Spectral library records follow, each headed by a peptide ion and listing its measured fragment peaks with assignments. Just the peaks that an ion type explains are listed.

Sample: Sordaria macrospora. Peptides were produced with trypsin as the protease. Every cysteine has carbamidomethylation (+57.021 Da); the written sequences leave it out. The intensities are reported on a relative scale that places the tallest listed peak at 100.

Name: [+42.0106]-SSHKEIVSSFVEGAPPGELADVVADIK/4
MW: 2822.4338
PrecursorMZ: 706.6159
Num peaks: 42
201.123 2 internal-VE-CO
229.118 4 internal-VE
252.134 12 internal-PPG
260.197 25 y2
284.124 10 internal-PGE
286.139 13 internal-VEG
300.155 4 internal-GEL
304.127 4 internal-SSF-H2O
314.170 2 internal-ELA
322.138 2 internal-SSF
354.141 3 b3
375.224 8 y3
381.176 62 internal-PPGE
385.206 6 internal-ADVV
446.261 13 y4
482.235 2 b4
494.259 7 internal-PPGEL
545.328 24 y5
563.781 4 b10-H2O^2+
583.268 2 internal-PGELAD
611.279 6 b5
622.316 5 b11^2+
644.399 15 y6
653.355 2 y13-H2O^2+
724.363 10 b6
759.424 42 y7
823.439 11 b7
830.460 51 y8
910.472 2 b8
940.962 3 b18^2+
943.548 16 y9
997.494 4 b9
1116.564 10 a10
1129.608 13 y11
1144.568 17 b10
1226.656 51 y12
1243.624 4 b11
1323.699 100 y13
1429.692 21 b13
1482.707 2 b14-H2O
1483.701 2 b14-NH3
1500.732 56 b14
P(correct): 99%